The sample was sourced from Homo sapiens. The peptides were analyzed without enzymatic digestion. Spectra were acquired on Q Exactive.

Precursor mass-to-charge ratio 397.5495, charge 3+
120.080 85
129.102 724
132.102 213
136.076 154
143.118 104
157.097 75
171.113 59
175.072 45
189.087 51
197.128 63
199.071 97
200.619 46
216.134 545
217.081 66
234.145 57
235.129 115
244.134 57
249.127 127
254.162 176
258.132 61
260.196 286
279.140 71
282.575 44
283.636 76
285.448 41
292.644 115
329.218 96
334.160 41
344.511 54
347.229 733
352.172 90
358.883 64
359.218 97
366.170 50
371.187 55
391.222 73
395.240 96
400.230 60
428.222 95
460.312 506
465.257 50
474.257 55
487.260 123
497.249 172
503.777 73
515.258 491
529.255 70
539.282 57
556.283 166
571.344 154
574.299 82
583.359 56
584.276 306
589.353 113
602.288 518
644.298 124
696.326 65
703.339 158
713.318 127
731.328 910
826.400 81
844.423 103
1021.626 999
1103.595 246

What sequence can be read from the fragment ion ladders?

Converting the precursor at m/z 397.5495 (3+) to neutral mass gives 1189.627 Da.

Reading from the C-terminal end, the y series starts at water plus a proton (19.018):
y1 132.102: +113.084 = L/I
y2 260.196: +128.094 = K
y3 347.229: +87.033 = S
y4 460.312: +113.083 = L/I
y5 589.353: +129.041 = E
y? 1103.595: +514.242 = an open gap
What remains between the final y ion and the whole peptide (MH+)? 87.04 = S

Reading the b ions from the N-terminus, with a proton (1.007) as the start:
b? 428.222: +427.215 = an open gap
b? 515.258: +87.036 = S
b? 602.288: +87.030 = S
b? 731.328: +129.040 = E
b? 844.423: +113.095 = L/I
How far from the last b ion to MH+ minus water? 328.20 = an open gap

From b 428.222, y 1103.595 and the neutral mass: 340.18 = an open gap

From these steps alone: S[340.18 Da]SSELSKL. Mass does not tell L from I, so L stands for either.

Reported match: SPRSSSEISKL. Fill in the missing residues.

Gap 340.18 -> PRS (340.186)
Calculated mass 1189.630 Da; observed 1189.627 Da.

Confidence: 99%
Fragment ions: [(132.102, "y1"), (157.097, "a2"), (175.072, "int. SS"), (189.087, "int. SE-28"), (199.071, "int. SE-18"), (216.134, "int. SK"), (217.081, "int. SE"), (249.127, "b5-18(2+)"), (254.162, "int. PR"), (258.132, "b5(2+)"), (260.196, "y2"), (292.644, "b6-18(2+)"), (329.218, "y3-18"), (347.229, "y3"), (366.170, "b7(2+)"), (400.230, "a4"), (428.222, "b4"), (460.312, "y4"), (487.260, "a5"), (497.249, "b5-18"), (503.777, "y9(2+)"), (515.258, "b5"), (571.344, "y5-18"), (584.276, "b6-18"), (589.353, "y5"), (602.288, "b6"), (644.298, "int. PRSSSE"), (703.339, "a7"), (713.318, "b7-18"), (731.328, "b7"), (826.400, "b8-18"), (844.423, "b8"), (1103.595, "y10")]